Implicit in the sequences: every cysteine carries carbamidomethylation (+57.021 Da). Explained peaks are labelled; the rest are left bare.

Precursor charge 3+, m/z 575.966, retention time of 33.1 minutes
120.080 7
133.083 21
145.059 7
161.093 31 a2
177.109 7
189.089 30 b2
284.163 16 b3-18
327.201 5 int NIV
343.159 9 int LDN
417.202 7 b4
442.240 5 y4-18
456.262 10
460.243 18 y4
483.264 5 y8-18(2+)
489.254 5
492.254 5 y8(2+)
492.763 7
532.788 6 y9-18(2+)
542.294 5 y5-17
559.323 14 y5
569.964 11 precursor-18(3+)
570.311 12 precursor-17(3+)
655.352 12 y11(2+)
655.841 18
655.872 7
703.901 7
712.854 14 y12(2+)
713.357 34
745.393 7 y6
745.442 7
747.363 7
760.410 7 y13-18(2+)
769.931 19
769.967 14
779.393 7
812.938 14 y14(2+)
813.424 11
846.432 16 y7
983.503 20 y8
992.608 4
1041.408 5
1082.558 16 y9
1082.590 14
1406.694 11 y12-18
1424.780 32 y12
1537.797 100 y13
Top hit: TSLDNIVHTWVGEVR
Probability correct: 99%
Monoisotopic mass: 1724.8846 Da; Share of listed intensity explained: 66%; Backbone bonds with an ion: 10 of 14; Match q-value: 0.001; Observed mass: 1724.876 Da; Order not shown by the fragments: N5-I6, G12-R15

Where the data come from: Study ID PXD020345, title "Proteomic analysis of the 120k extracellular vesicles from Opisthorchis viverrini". Sample organism: Opisthorchis viverrini. The sample: material: 120k extracellular vesicles from adult worm excretory/secretory products; medium: RPMI 1640 with 1% glucose; extract: intravesicular cargo proteins (sonication release); fraction: gel slice 5. Proteins were subjected to digestion with trypsin. Instrument of acquisition: TripleTOF 6600.